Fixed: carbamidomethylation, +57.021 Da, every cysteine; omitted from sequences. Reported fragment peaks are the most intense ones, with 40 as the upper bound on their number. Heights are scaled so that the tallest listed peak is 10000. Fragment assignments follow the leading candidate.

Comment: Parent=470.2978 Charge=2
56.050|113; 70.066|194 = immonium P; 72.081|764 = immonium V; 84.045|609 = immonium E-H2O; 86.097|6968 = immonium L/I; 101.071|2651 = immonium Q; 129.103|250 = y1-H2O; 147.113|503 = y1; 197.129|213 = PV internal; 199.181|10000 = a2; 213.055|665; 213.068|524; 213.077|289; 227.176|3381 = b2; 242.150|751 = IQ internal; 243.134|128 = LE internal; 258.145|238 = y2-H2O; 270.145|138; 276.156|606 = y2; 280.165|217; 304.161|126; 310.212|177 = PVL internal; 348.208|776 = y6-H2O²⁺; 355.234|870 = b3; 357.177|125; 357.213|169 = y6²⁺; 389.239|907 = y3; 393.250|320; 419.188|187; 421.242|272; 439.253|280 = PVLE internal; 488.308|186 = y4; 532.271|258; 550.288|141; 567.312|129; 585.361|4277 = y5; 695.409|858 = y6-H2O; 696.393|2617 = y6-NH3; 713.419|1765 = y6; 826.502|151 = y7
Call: LIQPVLEK - 99%
Mods: none | Theoretical neutral mass: 938.5801 Da | Matched intensity: 92% | Bonds covered: 7 of 7 | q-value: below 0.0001 | Species: Cryptococcus neoformans | Precursor neutral mass: 938.581 Da

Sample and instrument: Organism(s): Cryptococcus neoformans VNI. Experimental condition: strain: clinical isolate 2807 (VNI); material: cytoplasmic protein extract of yeast cells; medium: minimal medium. Enzyme used for proteolysis: trypsin. Spectrometer: Q Exactive HF.